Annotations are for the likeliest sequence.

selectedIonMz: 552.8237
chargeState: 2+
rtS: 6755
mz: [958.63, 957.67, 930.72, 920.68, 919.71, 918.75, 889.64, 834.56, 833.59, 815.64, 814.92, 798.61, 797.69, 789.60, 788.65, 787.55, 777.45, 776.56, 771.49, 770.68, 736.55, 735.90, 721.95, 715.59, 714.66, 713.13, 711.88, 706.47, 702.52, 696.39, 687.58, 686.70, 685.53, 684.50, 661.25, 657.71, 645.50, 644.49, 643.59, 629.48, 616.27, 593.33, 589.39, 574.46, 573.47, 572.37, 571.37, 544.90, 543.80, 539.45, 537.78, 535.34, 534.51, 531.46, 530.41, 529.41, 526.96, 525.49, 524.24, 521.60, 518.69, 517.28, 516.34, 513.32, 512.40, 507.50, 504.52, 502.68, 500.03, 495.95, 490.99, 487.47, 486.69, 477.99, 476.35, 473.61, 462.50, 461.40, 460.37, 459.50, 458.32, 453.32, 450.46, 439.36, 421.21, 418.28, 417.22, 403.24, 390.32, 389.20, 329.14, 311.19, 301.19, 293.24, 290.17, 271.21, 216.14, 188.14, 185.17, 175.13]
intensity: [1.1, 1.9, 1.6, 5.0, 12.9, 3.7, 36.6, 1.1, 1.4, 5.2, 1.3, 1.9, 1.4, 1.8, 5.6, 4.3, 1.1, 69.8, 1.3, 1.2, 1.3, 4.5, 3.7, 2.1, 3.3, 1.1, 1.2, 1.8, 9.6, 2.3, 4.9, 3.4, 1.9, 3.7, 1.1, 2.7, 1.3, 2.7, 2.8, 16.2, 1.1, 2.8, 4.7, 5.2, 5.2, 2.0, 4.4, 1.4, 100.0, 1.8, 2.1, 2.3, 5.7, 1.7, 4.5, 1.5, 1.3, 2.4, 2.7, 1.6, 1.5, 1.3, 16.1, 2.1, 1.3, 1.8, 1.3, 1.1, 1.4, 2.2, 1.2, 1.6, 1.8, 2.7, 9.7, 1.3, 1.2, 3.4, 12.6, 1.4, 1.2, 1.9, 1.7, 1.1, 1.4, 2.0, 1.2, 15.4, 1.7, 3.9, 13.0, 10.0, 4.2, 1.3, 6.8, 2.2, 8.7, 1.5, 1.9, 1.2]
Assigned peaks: 543.80 = parent-H2O++ | 776.56 = y6 | 889.64 = y7 | 629.48 = y5 | 516.34 = y4 | 403.24 = y3 | 329.14 = b3 | 311.19 = b3-H2O | 476.35 = b4 | 702.52 = b6 | 216.14 = b2 | 290.17 = y2 | 815.64 = b7 | 589.39 = b5 | 571.37 = b5-H2O | 787.55 = a7 | 301.19 = a3 | 684.50 = b6-H2O | 495.95 = y8++ | 517.28 = y4 13C | 777.45 = y6 13C
Peptide candidates:
1. NTIFLLIDR | 99%
Mods: none; Elemental formula: C51H85N13O14; Mass error: -0.9 ppm; Backbone bonds with an ion: 7 of 8; Protein's organism: Bacillus subtilis; Cleavage: one end was not made by the enzyme; Stretches of unproven order: D8-R9

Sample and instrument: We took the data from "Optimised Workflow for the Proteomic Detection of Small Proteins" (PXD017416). Organism(s): Bacillus subtilis subsp. subtilis str. 168. Recorded for this sample: strain: 168 trp+; material: cells; extract: trypsin digest; method: LTQ Orbitrap Elite, CID. Enzyme used for proteolysis: trypsin. Peptide fragmentation: CID. Fragment tolerance: 0.5 m/z.